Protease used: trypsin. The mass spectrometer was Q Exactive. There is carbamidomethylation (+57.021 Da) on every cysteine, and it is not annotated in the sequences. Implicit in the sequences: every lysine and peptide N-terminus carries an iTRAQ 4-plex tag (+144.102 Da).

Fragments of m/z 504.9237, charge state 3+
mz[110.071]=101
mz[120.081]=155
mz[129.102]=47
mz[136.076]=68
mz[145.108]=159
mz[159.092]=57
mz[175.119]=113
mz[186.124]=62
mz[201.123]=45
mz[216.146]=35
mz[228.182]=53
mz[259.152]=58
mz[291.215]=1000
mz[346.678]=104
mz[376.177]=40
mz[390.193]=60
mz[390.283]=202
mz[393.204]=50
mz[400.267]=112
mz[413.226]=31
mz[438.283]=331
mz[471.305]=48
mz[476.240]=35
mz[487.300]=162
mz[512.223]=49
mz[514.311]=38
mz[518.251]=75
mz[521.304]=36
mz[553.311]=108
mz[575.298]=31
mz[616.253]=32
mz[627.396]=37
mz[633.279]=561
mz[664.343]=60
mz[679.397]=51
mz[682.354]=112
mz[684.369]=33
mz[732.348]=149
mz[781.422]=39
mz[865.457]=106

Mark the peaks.
y1 = 291.215, y2 = 438.283, y3 = 553.311, y4 = 682.354, y5 = 781.422, b1 = 259.152, b2 = 390.193, b3 = 518.251, b4 = 633.279, b5 = 732.348, y4-H2O = 664.343, b4-NH3 = 616.253, imm(F) = 120.081, tag ion = 145.108

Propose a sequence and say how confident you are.
NMQDVVEDFK 99%

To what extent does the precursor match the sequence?
Error in ppm: -2.7 (calculated m/z 504.9251).

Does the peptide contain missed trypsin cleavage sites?
None.